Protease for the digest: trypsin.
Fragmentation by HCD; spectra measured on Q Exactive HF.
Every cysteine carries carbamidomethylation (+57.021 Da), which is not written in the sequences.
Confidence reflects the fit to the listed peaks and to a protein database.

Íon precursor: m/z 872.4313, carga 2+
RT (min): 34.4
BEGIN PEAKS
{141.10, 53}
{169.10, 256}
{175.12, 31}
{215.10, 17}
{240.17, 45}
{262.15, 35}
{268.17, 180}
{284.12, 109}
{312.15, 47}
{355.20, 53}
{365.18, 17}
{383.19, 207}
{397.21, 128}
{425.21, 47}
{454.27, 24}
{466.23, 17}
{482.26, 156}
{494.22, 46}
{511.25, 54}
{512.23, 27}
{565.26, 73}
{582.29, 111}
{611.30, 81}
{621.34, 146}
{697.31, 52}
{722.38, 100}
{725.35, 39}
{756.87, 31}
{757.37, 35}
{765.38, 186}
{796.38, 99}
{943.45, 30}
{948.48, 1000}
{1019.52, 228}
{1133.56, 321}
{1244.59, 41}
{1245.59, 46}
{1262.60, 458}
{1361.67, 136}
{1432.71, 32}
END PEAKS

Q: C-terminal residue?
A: Arginine, R.

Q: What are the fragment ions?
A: 141.10 -> int PA-CO; 169.10 -> int PA; 175.12 -> y1+; 215.10 -> b2+; 262.15 -> y2+; 268.17 -> int PAV; 284.12 -> int DPA; 312.15 -> b3+; 355.20 -> a4+; 365.18 -> b4-H2O+; 383.19 -> b4+; 397.21 -> int PAVE; 425.21 -> y3+; 454.27 -> a5+; 466.23 -> y8-NH3++; 482.26 -> b5+; 511.25 -> int PAVEN; 582.29 -> int PAVENA; 611.30 -> b6+; 621.34 -> y5+; 722.38 -> y6+; 725.35 -> b7+; 756.87 -> y14-NH3++; 757.37 -> y14-NH3++ isotope; 765.38 -> y14++; 796.38 -> b8+; 948.48 -> y8+; 1019.52 -> y9+; 1133.56 -> y10+; 1244.59 -> y11-H2O+; 1245.59 -> y11-NH3+; 1262.60 -> y11+; 1361.67 -> y12+; 1432.71 -> y13+

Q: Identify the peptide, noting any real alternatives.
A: VDPAVENAPETPVYSR
Probability correct: 99%
Next best: none

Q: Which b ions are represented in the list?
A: b2, b3, b4, b5, b6, b7 and b8.